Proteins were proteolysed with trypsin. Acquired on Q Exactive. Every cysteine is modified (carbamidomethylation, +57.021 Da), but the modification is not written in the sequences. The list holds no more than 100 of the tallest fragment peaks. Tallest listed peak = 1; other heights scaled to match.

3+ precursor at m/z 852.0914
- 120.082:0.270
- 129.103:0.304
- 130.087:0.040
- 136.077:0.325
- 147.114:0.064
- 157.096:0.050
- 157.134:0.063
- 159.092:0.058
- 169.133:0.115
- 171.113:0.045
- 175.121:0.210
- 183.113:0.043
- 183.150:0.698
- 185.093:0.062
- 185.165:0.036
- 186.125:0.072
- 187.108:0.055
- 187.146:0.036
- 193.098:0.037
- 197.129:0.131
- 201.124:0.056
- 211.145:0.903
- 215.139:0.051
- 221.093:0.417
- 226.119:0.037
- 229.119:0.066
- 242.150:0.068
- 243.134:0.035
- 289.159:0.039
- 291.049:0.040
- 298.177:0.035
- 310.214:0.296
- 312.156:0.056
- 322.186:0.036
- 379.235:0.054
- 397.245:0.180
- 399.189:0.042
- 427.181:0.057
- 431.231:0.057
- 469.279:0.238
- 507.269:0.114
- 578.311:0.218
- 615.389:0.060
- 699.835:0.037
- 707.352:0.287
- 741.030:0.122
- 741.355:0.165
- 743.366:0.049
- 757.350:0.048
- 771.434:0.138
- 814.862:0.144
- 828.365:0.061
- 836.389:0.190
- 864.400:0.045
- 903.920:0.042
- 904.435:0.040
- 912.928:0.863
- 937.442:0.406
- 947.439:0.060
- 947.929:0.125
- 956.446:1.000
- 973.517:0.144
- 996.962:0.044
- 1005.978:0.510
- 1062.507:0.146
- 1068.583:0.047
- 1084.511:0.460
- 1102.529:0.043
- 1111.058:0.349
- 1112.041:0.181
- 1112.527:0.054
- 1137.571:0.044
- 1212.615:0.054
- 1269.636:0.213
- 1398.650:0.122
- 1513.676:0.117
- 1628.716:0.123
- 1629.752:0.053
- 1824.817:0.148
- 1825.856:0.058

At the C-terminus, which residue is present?
Arginine, symbol R.

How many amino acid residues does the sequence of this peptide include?
The peptide is 23 residues long.

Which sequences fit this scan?
YGLPLVSPVDDEGKFTEEAGQFR - 99%

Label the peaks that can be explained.
m/z 175.121: y1
m/z 322.186: y2
m/z 507.269: y4
m/z 578.311: y5
m/z 707.352: y6
m/z 836.389: y7
m/z 937.442: y8
m/z 1084.511: y9
m/z 1212.615: y10
m/z 1269.636: y11
m/z 1398.650: y12
m/z 699.835: y12 2+
m/z 1513.676: y13
m/z 757.350: y13 2+
m/z 1628.716: y14
m/z 814.862: y14 2+
m/z 864.400: y15 2+
m/z 1824.817: y16
m/z 912.928: y16 2+
m/z 956.446: y17 2+
m/z 1005.978: y18 2+
m/z 1062.507: y19 2+
m/z 1111.058: y20 2+
m/z 741.030: y20 3+
m/z 221.093: b2
m/z 431.231: b4
m/z 903.920: y16-H2O 2+
m/z 947.439: y17-H2O 2+
m/z 947.929: y17-NH3 2+
m/z 996.962: y18-H2O 2+
m/z 1102.529: y20-NH3 2+
m/z 193.098: a2
m/z 157.096: internal SP-CO
m/z 169.133: internal PV-CO
m/z 171.113: internal GL
m/z 183.150: internal LP-CO
m/z 185.093: internal SP
m/z 186.125: internal GK
m/z 187.108: internal VS
m/z 197.129: internal PV
m/z 211.145: internal LP
m/z 310.214: internal PLV
m/z 312.156: internal PVD
m/z 397.245: internal PLVS
m/z 399.189: internal SPVD
m/z 427.181: internal PVDD
m/z 120.082: imm F
m/z 136.077: imm Y